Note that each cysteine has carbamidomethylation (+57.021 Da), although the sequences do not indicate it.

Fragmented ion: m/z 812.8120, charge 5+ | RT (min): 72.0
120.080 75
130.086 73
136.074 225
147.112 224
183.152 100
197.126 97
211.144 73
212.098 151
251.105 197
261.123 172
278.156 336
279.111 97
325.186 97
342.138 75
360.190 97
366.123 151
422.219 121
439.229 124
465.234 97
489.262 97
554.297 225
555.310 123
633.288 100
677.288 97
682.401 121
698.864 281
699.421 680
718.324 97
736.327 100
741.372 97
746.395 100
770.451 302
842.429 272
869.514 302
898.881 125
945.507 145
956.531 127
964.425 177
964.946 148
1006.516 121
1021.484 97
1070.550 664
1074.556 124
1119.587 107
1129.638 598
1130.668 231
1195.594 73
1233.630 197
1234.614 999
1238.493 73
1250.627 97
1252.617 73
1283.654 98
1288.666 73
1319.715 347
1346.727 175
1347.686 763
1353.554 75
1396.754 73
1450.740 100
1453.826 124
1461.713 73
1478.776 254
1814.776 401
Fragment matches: 136.074 is immonium Y, 197.126 is b2-H2O, 325.186 is internal-QPV, 360.190 is internal-PYV, 439.229 is internal-PVQN, 677.288 is b13-H2O++, 682.401 is y7-NH3, 699.421 is y7, 770.451 is y8, 869.514 is y9, 898.881 is b17-H2O++, 964.425 is b18++, 1129.638 is y11, 1353.554 is b13-H2O, 1453.826 is y14, 1814.776 is b17
Call: ITTMCSSHGAHSTVQSEILQPVQNPNLPYVAPISGGLR
Probability correct: 0.60
Close rivals: none of these 0.40

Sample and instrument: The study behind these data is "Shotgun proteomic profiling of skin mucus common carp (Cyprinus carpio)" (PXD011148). Species sampled: Cyprinus carpio. Sample details: material: skin mucus; treatment: non-exposed control; group: non-exposed control. Digestion protease: trypsin. Instrument for these spectra: TripleTOF 5600.